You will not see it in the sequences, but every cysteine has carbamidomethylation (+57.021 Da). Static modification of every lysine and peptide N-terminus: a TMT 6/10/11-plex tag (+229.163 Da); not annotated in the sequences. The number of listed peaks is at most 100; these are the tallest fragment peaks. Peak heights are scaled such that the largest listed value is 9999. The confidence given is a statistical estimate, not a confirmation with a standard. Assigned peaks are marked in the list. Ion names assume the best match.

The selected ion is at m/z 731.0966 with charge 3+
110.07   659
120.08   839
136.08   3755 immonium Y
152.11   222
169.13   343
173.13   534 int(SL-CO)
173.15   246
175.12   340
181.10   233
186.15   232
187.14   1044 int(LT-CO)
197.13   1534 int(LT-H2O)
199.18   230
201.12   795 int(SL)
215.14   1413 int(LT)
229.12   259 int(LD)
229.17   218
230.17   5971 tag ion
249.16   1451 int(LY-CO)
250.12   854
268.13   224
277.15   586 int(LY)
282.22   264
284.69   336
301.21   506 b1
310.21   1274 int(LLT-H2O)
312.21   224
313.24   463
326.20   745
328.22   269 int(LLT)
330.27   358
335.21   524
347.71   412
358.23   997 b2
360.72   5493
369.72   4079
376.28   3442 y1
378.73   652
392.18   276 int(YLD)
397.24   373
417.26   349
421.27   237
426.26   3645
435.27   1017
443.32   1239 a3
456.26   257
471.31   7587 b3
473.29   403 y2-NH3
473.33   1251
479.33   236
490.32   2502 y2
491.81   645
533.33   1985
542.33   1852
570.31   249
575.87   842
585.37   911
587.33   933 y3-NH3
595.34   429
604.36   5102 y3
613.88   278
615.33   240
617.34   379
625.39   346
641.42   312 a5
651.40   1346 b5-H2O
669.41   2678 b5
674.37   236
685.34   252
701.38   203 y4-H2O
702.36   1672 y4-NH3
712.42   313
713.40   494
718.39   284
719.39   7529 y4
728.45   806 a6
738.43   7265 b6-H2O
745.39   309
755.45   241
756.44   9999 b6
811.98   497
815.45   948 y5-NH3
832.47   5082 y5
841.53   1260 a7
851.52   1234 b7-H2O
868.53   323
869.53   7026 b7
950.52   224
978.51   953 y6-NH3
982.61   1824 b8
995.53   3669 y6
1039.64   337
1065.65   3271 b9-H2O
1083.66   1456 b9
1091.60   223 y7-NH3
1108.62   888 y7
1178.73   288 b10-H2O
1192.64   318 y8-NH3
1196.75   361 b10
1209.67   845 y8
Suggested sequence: AGLPTSLLTLYLDNNK
Conf.: high
Competing matches: none
Mods: only the fixed ones; Molecular formula: C94[13C]8H169N21[15N]2O29; Calculated mass: 2190.2666 Da; Share of listed intensity explained: 74%; Backbone bonds with an ion: 14 of 15; Protein's organism: Mus musculus; Order not shown by the fragments: P4-T5

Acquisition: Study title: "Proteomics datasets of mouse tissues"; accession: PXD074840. Species: Mus musculus. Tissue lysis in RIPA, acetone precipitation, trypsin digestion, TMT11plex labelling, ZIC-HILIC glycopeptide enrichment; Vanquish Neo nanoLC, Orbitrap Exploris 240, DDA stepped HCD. Recorded for this sample: strain: C57BL/6N; sex: male and female mixed in TMT set. Protease: trypsin. The measurements used Orbitrap Exploris 240 as the mass spectrometer and HCD for fragmentation.